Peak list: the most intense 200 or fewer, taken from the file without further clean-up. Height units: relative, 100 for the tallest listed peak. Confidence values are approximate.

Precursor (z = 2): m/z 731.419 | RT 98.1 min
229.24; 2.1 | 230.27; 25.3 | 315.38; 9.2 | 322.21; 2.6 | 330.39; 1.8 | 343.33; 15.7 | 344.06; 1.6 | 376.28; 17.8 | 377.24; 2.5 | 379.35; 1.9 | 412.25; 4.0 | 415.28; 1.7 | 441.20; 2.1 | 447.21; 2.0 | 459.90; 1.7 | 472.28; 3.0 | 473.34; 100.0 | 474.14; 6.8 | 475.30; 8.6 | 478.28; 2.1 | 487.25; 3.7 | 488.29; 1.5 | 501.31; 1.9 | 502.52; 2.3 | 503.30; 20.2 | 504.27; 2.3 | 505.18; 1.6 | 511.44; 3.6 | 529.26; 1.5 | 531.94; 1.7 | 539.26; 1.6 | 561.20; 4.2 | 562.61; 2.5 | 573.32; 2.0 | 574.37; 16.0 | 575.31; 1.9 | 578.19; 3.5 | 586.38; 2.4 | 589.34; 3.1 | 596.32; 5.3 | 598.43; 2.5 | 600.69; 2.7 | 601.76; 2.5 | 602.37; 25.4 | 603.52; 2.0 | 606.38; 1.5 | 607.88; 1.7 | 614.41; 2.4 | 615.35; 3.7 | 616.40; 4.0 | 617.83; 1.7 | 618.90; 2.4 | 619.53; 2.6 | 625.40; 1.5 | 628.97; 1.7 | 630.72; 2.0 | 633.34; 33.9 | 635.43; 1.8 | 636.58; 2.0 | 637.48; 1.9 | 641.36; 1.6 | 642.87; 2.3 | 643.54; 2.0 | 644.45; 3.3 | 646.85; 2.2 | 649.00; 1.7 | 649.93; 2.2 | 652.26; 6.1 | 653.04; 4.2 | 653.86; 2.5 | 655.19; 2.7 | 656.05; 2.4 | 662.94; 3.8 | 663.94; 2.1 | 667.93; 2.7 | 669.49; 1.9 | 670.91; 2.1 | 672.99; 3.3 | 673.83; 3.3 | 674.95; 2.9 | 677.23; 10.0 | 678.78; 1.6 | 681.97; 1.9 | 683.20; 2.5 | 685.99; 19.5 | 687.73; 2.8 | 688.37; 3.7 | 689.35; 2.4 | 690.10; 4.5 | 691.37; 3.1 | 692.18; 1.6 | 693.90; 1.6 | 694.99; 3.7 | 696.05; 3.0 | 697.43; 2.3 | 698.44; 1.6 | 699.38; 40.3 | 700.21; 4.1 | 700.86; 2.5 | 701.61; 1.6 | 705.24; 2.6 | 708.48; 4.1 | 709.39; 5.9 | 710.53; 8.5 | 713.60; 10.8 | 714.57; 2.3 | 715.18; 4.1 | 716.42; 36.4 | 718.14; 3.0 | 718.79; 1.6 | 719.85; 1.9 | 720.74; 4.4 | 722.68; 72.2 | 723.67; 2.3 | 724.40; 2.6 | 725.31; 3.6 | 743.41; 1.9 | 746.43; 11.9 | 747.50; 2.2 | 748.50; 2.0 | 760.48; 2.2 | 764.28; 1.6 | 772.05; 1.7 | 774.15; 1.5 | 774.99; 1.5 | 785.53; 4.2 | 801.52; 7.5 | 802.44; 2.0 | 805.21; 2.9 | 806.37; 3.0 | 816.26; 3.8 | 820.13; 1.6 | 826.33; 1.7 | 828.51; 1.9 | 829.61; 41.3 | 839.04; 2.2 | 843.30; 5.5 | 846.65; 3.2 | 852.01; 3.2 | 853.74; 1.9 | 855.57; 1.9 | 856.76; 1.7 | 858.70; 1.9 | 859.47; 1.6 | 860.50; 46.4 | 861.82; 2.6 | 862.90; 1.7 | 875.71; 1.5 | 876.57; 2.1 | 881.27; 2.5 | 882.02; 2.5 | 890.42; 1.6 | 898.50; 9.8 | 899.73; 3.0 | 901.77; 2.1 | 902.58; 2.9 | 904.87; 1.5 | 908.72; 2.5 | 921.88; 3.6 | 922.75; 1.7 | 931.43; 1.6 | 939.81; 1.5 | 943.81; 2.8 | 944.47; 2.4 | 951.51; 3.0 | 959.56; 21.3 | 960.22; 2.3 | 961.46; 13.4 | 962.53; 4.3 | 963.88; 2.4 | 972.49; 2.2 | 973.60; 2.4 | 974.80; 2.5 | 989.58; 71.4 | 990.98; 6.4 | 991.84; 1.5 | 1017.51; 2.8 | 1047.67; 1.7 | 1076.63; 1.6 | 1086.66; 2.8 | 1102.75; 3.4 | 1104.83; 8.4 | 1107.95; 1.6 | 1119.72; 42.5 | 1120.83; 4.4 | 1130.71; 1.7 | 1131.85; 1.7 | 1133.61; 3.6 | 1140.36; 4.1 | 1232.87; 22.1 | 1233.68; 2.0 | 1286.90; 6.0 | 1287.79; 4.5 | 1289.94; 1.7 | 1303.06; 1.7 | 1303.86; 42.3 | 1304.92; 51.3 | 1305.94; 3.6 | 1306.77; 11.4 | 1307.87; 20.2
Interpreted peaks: 376.28 is y1, 473.34 is y2, 633.34 is y3, 746.43 is y4, 860.50 is y5, 959.56 is y6, 1119.72 is y7, 343.33 is b1, 503.30 is b2, 602.37 is b3, 716.42 is b4, 829.61 is b5, 989.58 is b6, 1086.66 is b7, 615.35 is y3-H2O, 699.38 is b4-NH3, 972.49 is b6-NH3, 315.38 is a1, 475.30 is a2, 574.37 is a3, 722.68 is precursor-H2O(2+), 377.24 is y1 M+1, 474.14 is y2 M+1, 504.27 is b2 M+1, 603.52 is b3 M+1, 700.21 is b4-NH3 M+1, 747.50 is y4 M+1, 1120.83 is y7 M+1
Best candidate: (+229.16)-LC(+57.02)VNLC(+57.02)PK(+229.16), probability 99%
Mods: a TMT 6/10/11-plex tag on the N-terminus, carbamidomethylation on C2, carbamidomethylation on C6 and a TMT 6/10/11-plex tag on K8 | Formula: C58[13C]8H114N14[15N]2O16S2 | Calculated monoisotopic mass: 1460.8249 Da | Share of listed intensity explained: 50% | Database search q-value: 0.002 | Species: Paratrimastix pyriformis | Order not fixed by the main ion series: none

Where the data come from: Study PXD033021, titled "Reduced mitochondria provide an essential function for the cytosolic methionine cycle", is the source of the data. The sample analysed here came from Paratrimastix pyriformis. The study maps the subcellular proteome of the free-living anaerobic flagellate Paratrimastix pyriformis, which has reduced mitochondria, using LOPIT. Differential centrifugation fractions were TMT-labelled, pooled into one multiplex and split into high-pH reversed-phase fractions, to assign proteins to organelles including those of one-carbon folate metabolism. For digestion, trypsin was used. Fragmentation was carried out by CID, with Orbitrap Fusion as the instrument. Fragments were measured at unit resolution, so match them within 0.5 m/z.